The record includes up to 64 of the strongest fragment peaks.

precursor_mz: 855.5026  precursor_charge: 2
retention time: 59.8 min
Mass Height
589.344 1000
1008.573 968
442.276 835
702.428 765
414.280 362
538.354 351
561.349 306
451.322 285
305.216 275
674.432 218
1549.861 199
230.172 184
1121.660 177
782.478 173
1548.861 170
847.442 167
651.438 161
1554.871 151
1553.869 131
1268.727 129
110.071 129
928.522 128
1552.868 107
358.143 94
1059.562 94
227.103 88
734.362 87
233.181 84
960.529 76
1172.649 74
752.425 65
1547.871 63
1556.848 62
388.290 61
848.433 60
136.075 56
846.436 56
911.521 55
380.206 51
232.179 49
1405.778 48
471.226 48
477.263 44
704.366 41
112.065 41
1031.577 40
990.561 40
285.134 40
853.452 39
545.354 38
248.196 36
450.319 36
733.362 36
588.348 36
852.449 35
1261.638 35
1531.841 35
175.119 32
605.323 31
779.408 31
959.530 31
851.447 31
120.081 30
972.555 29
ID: [TMTpro]-HFLPEMLSK[TMTpro]
Est. probability: 0.99
Modifications: a TMTpro tag on the N-terminus and a TMTpro tag on K9
Elemental formula: C67[13C]14H130N14[15N]4O19S
Calculated mass: 1708.9831 Da
Precursor mass error: +4.4 ppm
Share of listed intensity explained: 72%
Bonds covered: 8 of 8
Protein match: Eukaryotic translation initiation factor 4 gamma 2 (EIF4G2, P78344)
Organism: Homo sapiens
Measured neutral mass: 1708.991 Da
Residues whose order the peaks leave open: none
Assignments: 589.344 [b(2)+]; 1008.573 [y(6)+]; 442.276 [b(1)+]; 702.428 [b(3)+]; 414.280 [a(1)+]; 538.354 [y(2)+]; 561.349 [a(2)+]; 451.322 [y(1)+]; 305.216 [intact tag]; 674.432 [a(3)+]; 1121.660 [y(7)+]; 782.478 [y(4)+]; 651.438 [y(3)+]; 1268.727 [y(8)+]; 110.071 [imm. H]; 928.522 [b(5)+]; 358.143 [PEM internal]; 1059.562 [b(6)+]; 227.103 [PE internal]; 1172.649 [b(7)+]; 911.521 [y(5)+]; 471.226 [LPEM internal]; 990.561 [y(6)-H2O+]; 120.081 [imm. F]

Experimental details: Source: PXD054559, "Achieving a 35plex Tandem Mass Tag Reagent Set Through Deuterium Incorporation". The analysed material came from Homo sapiens. The sample: material: cells. Digestion enzyme: trypsin. Precursor fragmentation: HCD.